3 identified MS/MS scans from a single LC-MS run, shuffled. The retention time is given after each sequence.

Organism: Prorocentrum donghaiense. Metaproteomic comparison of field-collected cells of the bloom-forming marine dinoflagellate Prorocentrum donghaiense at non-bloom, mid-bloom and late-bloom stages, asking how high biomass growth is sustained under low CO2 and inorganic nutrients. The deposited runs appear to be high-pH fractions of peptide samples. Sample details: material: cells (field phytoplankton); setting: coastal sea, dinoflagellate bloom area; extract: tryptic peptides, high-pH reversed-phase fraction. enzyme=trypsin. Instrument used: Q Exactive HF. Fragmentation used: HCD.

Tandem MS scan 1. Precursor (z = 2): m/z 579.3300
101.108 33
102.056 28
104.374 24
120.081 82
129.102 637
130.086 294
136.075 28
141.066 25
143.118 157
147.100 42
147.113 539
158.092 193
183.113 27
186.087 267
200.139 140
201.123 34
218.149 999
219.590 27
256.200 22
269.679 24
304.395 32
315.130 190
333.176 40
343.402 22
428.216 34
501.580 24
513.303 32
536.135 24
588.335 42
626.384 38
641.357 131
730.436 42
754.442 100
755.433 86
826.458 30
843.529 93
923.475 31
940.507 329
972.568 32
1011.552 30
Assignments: {"y1+": 147.113, "y2+": 218.149, "y3+": 333.176, "y6+": 588.335, "y7+": 730.436, "y8+": 843.529, "y9+": 972.568, "b2+": 186.087, "b3+": 315.130, "b4+": 428.216, "b6+": 641.357, "b7+": 754.442, "b9+": 940.507, "b10+": 1011.552, "y1-H2O+": 129.102, "y1-NH3+": 130.086, "y2-H2O+": 200.139, "y2-NH3+": 201.123, "y10-H2O++": 513.303, "b9-NH3+": 923.475, "a2+": 158.092, "internal LK[+14.0157]": 256.200, "imm K": 101.108, "imm E": 102.056}
Putative peptide: NAELK[+14.0157]AIADAK (good, 90%)
Eluted at 20.5 min

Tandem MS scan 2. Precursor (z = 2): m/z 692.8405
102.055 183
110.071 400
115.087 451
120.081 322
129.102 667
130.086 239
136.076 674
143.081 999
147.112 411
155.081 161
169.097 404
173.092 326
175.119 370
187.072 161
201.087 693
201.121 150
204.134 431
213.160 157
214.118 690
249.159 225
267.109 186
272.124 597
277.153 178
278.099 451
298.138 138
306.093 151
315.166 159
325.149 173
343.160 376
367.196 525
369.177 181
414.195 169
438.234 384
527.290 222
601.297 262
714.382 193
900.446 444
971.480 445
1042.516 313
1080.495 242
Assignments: {"y1+": 147.112, "y2+": 204.134, "y3+": 367.196, "y4+": 438.234, "y5+": 601.297, "y6+": 714.382, "y8+": 900.446, "y9+": 971.480, "y10+": 1042.516, "b2+": 143.081, "b3+": 214.118, "b4+": 343.160, "b5+": 414.195, "y1-H2O+": 129.102, "y1-NH3+": 130.086, "b4-H2O+": 325.149, "a2+": 115.087, "a4+": 315.166, "internal AE-CO": 173.092, "internal GE": 187.072, "internal AE": 201.087, "internal LY-CO": 249.159, "internal AAE": 272.124, "internal LY": 277.153, "imm E": 102.055, "imm Y": 136.076}
Putative peptide: AAAEAAGELYAYGK (firm, 99%)
Eluted at 28.2 min

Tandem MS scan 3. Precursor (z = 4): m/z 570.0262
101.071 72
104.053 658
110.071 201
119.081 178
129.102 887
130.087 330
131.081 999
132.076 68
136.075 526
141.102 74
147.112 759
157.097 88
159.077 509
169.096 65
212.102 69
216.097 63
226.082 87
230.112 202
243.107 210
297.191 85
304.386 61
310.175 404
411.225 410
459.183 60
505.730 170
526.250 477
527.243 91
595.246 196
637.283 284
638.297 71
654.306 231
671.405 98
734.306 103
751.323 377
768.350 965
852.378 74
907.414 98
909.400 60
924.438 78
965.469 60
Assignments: {"y1+": 147.112, "y2+": 310.175, "y3+": 411.225, "y4+": 526.250, "y5+": 654.306, "y6+": 768.350, "y8+": 924.438, "b2+": 159.077, "b9+": 909.400, "b10++": 505.730, "y1-H2O+": 129.102, "y1-NH3+": 130.087, "y5-NH3+": 637.283, "y6-NH3+": 751.323, "y8-NH3+": 907.414, "a2+": 131.081, "internal AP-CO": 141.102, "internal GV": 157.097, "internal AP": 169.096, "internal NQ": 243.107, "internal PAK": 297.191, "internal NQDT": 459.183, "internal PAKDD": 527.243, "imm Q": 101.071, "imm M": 104.053, "imm H": 110.071, "imm Y": 136.075}
Putative peptide: SAPAKDDSHTIVMGVNQDTYK (firm, 99%)
Eluted at 24.0 min